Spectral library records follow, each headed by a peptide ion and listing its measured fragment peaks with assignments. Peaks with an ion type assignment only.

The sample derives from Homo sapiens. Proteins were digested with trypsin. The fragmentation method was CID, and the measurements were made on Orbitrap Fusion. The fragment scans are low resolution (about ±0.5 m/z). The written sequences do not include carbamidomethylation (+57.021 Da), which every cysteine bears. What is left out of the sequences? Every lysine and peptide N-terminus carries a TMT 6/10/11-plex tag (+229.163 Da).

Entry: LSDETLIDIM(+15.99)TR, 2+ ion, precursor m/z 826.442
1116.7   100 = b8
536.4   38 = y4
1107.4   22 = y9
1001.6   19 = b7
817.4   16 = p-H2O++
How sure: almost certain

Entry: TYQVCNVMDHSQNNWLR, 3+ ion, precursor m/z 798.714
782.9   100 = b11++
917.3   76 = y7
721.3   61 = b4
1110.4   55 = b16++
1054.2   52 = b15++ or y8
622.4   47 = b3
527.9   39 = y8++
1340.4   39 = b9
702.3   34 = y5
1169.2   33 = y9
995.2   30 = b6
830.2   29 = y6
739.3   29 = b10++
How sure: almost certain